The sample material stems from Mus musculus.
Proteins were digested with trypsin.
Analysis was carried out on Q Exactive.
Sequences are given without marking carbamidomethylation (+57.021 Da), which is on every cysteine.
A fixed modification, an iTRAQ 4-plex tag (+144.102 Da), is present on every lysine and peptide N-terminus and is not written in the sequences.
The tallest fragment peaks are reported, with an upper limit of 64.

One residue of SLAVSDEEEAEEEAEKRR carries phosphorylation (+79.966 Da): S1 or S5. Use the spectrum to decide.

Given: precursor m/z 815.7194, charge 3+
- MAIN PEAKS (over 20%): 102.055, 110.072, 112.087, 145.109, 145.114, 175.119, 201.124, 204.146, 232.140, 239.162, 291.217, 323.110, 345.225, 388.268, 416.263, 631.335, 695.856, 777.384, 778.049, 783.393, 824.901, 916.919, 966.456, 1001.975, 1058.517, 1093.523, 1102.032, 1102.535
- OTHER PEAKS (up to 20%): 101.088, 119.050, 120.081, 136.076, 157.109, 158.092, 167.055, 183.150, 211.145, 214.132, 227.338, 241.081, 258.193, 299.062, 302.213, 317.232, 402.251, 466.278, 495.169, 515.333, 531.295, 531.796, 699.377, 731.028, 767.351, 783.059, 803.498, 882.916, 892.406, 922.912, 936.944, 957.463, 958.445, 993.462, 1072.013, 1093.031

The fragment evidence, b1 at 232.140, b2 at 345.225 and b3 at 416.263, agrees with S5 but not with S1. The modification is located at S5, i.e. SLAVS[Phospho]DEEEAEEEAEKRR.

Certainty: very strong, 99%
Assigned peaks:
175.12 y1
416.26 b3
232.14 b1
966.46 y15-H3PO4 2+
345.23 b2
631.34 y9 2+
145.11 whole tag
388.27 a3
1058.52 y17-H3PO4 2+
824.90 y12 2+
1001.98 y16-H3PO4 2+
916.92 y14-H3PO4 2+
102.06 imm E
112.09 imm R-NH3
204.15 a1
695.86 y10 2+
402.25 y5 2+
699.38 b6-H3PO4
302.21 y3 2+
783.06 precursor-H3PO4 3+
317.23 a2
515.33 b4
531.80 y7 2+ 13C
157.11 y1-H2O
803.50 y5
158.09 y1-NH3
531.30 y7 2+
957.46 b8-H3PO4